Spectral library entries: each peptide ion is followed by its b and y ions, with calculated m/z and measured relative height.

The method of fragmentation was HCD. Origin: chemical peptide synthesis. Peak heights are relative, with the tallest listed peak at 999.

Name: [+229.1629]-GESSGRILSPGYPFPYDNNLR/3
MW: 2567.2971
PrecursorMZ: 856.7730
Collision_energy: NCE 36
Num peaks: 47
175.1190 450 y(1)
287.1917 60 b(1)
288.2030 90 y(2)
402.2141 220 b(6)^2
416.2343 120 b(2)
446.2196 130 y(7)^2
458.7561 50 b(7)^2
503.2663 50 b(3)
515.2982 70 b(8)^2
516.2889 999 y(4)
519.7538 30 y(8)^2
558.8141 170 b(9)^2
568.2802 20 y(9)^2
590.2983 80 b(4)
631.3158 100 y(5)
635.8513 270 b(11)^2
647.3198 40 b(5)
649.8118 20 y(10)^2
717.3829 619 b(12)^2
726.8489 20 y(12)^2
765.9093 250 b(13)^2
794.3792 100 y(6)
803.4209 40 b(6)
839.4435 490 b(14)^2
891.4319 689 y(7)
916.5049 20 b(7)
969.5016 40 b(16)^2
1027.0150 320 b(17)^2
1029.5890 40 b(8)
1033.5264 20 y(18)^2
1038.5004 150 y(8)
1077.0424 110 y(19)^2
1084.0365 70 b(18)^2
1116.6211 90 b(9)
1135.5531 659 y(9)
1141.0580 80 b(19)^2
1141.5636 160 y(20)^2
1197.6000 140 b(20)^2
1270.6953 70 b(11)
1298.6165 60 y(10)
1355.6378 60 y(11)
1433.7587 110 b(12)
1452.6907 200 y(12)
1539.7227 70 y(13)
1652.8068 40 y(14)
1677.8798 30 b(14)
1765.8907 20 y(15)

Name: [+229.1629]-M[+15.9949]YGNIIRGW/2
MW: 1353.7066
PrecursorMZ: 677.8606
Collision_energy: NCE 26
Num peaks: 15
205.0972 140 y(1)
262.1186 280 y(2)
377.2056 400 b(1)
418.2197 110 y(3)
531.3038 160 y(4)
540.2689 170 b(2)
547.3049 999 b(7)^2
575.8157 210 b(8)^2
597.2904 70 b(3)
644.3879 100 y(5)
711.3333 260 b(4)
815.4523 370 y(7)
824.4174 480 b(5)
937.5015 330 b(6)
978.5156 579 y(8)

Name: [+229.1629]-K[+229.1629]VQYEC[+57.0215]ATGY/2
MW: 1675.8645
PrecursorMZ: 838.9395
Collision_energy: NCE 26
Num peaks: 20
182.0812 40 y(1)
239.1026 50 y(2)
340.1503 60 y(3)
411.1874 20 y(4)
553.8342 200 b(5)^2
571.2181 40 y(5)
587.4281 90 b(1)
633.8495 470 b(6)^2
669.3680 689 b(7)^2
686.4965 60 b(2)
700.2607 10 y(6)
719.8918 999 b(8)^2
748.4026 539 b(9)^2
814.5551 110 b(3)
863.3240 20 y(7)
977.6184 80 b(4)
991.3826 20 y(8)
1106.6610 160 b(5)
1266.6917 70 b(6)
1337.7288 100 b(7)

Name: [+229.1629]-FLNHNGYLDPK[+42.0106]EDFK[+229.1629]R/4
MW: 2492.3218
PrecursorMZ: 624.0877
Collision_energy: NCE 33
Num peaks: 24
175.1190 20 y(1)
340.2263 120 y(3)^2
371.2159 190 b(4)^2
377.2386 30 b(1)
397.5626 20 y(7)^3
397.7397 30 y(4)^2
428.2374 200 b(5)^2
456.7481 170 b(6)^2
490.3227 60 b(2)
524.2787 80 b(11)^3
538.2798 60 b(7)^2
594.8218 20 b(8)^2
595.8402 999 y(7)^2
604.3656 340 b(3)
630.6617 20 y(13)^3
652.3353 100 b(9)^2
653.3536 150 y(8)^2
679.4453 20 y(3)
709.8957 140 y(9)^2
741.4245 40 b(4)
791.4274 50 y(10)^2
819.9381 160 y(11)^2
876.9595 70 y(12)^2
1190.6731 10 y(7)

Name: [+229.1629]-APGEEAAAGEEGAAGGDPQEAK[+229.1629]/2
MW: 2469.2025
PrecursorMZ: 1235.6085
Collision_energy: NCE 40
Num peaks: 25
301.2073 490 b(1)
376.2757 270 y(1)
398.2601 20 b(2)
447.3128 320 y(2)
455.2816 50 b(3)
576.3555 150 y(3)
584.3242 140 b(4)
704.4140 40 y(4)
713.3668 180 b(5)
784.4039 160 b(6)
801.4668 999 y(5)
855.4410 160 b(7)
916.4937 20 y(6)
926.4781 80 b(8)
973.5152 20 y(7)
983.4995 30 b(9)
1030.5366 50 y(8)
1101.5737 50 y(9)
1112.5421 50 b(10)
1172.6108 10 y(10)
1229.6323 30 y(11)
1241.5847 20 b(11)
1298.6062 20 b(12)
1358.6749 20 y(12)
1669.7502 20 b(17)

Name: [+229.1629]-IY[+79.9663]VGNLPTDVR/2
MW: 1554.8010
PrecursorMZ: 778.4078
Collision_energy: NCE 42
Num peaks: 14
175.1190 270 y(1)
274.1874 999 y(2)
343.2543 170 b(1)
389.2143 20 y(3)
586.2839 110 b(2)
587.3148 80 y(5)
685.3524 40 b(3)
700.3988 20 y(6)
742.3738 30 b(4)
814.4418 10 y(7)
856.4167 130 b(5)
871.4632 30 y(8)
969.5008 40 b(6)
970.5316 30 y(9)

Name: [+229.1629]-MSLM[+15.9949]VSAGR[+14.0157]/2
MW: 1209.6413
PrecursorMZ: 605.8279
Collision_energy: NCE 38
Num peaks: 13
189.1346 999 y(1)
246.1561 80 y(2)
317.1932 210 y(3)
361.2107 769 b(1)
404.2252 240 y(4)
448.2427 639 b(2)
503.2936 280 y(5)
561.3268 709 b(3)
708.3622 330 b(4)
807.4306 70 b(5)
850.4451 100 y(8)
894.4626 80 b(6)
1022.5212 60 b(8)

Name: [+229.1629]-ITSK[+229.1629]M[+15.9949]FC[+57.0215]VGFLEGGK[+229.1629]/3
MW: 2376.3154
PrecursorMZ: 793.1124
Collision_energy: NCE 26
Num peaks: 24
343.2543 440 b(1)
376.2757 340 y(1)
433.2972 190 y(2)
444.3019 100 b(2)
444.7996 120 b(4)^2
490.3187 999 y(3)
518.3173 140 b(5)^2
591.8515 190 b(6)^2
619.3613 899 y(4)
671.8550 400 y(10)^2
721.4010 729 b(8)^2
732.4453 729 y(5)
749.9117 380 b(9)^2
823.4459 699 b(10)^2
879.5137 250 y(6)
879.9880 599 b(11)^2
936.5352 739 y(7)
944.5093 490 b(12)^2
967.5176 140 y(13)^2
973.0200 110 b(13)^2
1018.0415 310 y(14)^2
1035.6036 180 y(8)
1195.6343 60 y(9)
1342.7026 80 y(10)

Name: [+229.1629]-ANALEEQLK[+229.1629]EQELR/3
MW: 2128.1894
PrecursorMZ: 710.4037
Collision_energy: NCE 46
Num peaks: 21
175.1190 999 y(1)
288.2030 799 y(2)
301.2073 519 b(1)
415.2502 849 b(2)
417.2456 90 y(3)
486.2874 899 b(3)
516.3060 10 y(6)^2
545.3042 190 y(4)
599.3714 360 b(4)
674.3468 70 y(5)
728.4140 330 b(5)
792.9535 10 b(10)^2
822.4619 10 y(11)^2
857.4566 200 b(6)
985.5152 100 b(7)
1031.6046 20 y(6)
1098.5992 50 b(8)
1144.6887 20 y(7)
1272.7473 10 y(8)
1401.7899 10 y(9)
1530.8325 10 y(10)

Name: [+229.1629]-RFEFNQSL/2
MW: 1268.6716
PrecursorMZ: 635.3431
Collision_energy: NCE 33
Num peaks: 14
132.1019 120 y(1)
219.1339 290 y(2)
347.1925 40 y(3)
386.2713 90 b(1)
405.2290 70 b(4)^2
462.2505 340 b(5)^2
526.2798 999 b(6)^2
533.3397 20 b(2)
569.7958 799 b(7)^2
662.3823 110 b(3)
809.4507 70 b(4)
923.4937 220 b(5)
1051.5522 130 b(6)
1138.5842 20 b(7)

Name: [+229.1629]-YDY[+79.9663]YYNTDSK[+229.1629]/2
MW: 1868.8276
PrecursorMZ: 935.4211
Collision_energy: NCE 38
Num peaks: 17
376.2757 260 y(1)
393.2336 250 b(1)
463.3078 999 y(2)
508.2605 759 b(2)
578.3347 150 y(3)
679.3824 160 y(4)
751.2902 200 b(3)
793.4253 160 y(5)
914.3535 150 b(4)
956.4886 140 y(6)
1077.4167 110 b(5)
1119.5520 60 y(7)
1191.4597 80 b(6)
1292.5074 10 b(7)
1362.5817 40 y(8)
1407.5343 100 b(8)
1477.6085 30 y(9)

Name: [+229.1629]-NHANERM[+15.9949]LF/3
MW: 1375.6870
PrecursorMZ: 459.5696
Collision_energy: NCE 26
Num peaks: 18
166.0863 440 y(1)
241.1397 999 b(2)^2
276.6582 420 b(3)^2
279.1703 40 y(2)
333.6797 200 b(4)^2
344.2131 280 b(1)
398.2010 60 b(5)^2
448.7184 40 y(7)^2
476.2515 110 b(6)^2
481.2720 849 b(2)
517.2478 20 y(8)^2
549.7692 280 b(7)^2
552.3091 60 b(3)
582.3068 90 y(4)
606.3113 529 b(8)^2
711.3494 200 y(5)
825.3923 679 y(6)
896.4294 220 y(7)

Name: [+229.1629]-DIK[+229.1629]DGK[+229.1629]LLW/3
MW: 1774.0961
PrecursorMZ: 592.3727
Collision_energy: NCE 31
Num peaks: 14
205.0972 74 y(1)
318.1812 43 y(2)
345.1971 181 b(1)
408.2732 85 b(3)^2
458.2812 43 b(2)
465.7867 999 b(4)^2
659.4184 96 y(7)^2
672.9263 43 b(6)^2
715.9604 404 y(8)^2
729.4684 74 b(7)^2
786.0104 74 b(8)^2
845.5446 574 y(5)
930.5660 53 b(4)
960.5716 74 y(6)

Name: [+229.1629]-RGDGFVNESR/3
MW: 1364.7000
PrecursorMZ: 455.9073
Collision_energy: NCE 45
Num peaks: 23
175.1190 959 y(1)
193.6393 160 b(1)^2
222.1500 60 b(2)^2
262.1510 959 y(2)
279.6635 999 b(3)^2
308.1742 360 b(4)^2
381.7084 290 b(5)^2
386.2713 80 b(1)
391.1936 110 y(3)
431.2426 70 b(6)^2
443.2928 60 b(2)
462.2145 30 y(8)^2
505.2365 400 y(4)
558.3197 130 b(3)
604.3049 230 y(5)
615.3412 160 b(4)
751.3734 30 y(6)
762.4096 200 b(5)
808.3948 140 y(7)
861.4780 30 b(6)
923.4218 20 y(8)
975.5209 30 b(7)
980.4432 50 y(9)